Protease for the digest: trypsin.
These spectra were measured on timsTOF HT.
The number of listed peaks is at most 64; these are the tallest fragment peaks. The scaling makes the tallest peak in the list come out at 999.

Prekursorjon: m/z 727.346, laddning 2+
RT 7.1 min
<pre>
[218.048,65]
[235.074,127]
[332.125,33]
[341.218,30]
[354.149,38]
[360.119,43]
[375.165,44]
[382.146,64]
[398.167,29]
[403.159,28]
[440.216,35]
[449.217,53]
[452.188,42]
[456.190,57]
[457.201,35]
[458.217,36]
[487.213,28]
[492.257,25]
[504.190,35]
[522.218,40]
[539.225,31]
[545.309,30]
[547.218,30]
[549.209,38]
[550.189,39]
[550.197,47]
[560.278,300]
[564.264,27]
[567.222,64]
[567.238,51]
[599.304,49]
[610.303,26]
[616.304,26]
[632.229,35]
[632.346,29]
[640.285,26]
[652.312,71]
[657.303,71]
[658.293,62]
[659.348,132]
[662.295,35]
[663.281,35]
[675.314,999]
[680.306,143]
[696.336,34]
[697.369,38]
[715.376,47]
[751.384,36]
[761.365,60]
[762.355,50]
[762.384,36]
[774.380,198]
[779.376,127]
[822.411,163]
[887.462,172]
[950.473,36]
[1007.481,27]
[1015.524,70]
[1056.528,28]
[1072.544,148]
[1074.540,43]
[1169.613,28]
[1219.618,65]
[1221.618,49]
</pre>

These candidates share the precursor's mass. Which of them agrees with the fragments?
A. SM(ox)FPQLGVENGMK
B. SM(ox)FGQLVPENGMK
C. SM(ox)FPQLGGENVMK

Answer: B, SM(ox)FGQLVPENGMK. Looking at matched b and y ions, we get 6 for A, 12 for B and 5 for C.

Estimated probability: 99%
Peak identities:
235.074	b2
341.218	internal QLV
354.149	a3
375.165	b4-CH4SO
382.146	b3
398.167	internal PENG
440.216	internal VPEN
449.217	y4
539.225	a5
549.209	b5-H2O
550.197	b5-NH3
567.222	b5
616.304	b6-CH4SO
652.312	a6
657.303	y6-H2O
662.295	b6-H2O
663.281	b6-NH3
675.314	y6
680.306	b6
715.376	b7-CH4SO
751.384	a7
761.365	b7-H2O
762.355	b7-NH3
774.380	y7
779.376	b7
887.462	y8
1015.524	y9
1072.544	y10
1219.618	y11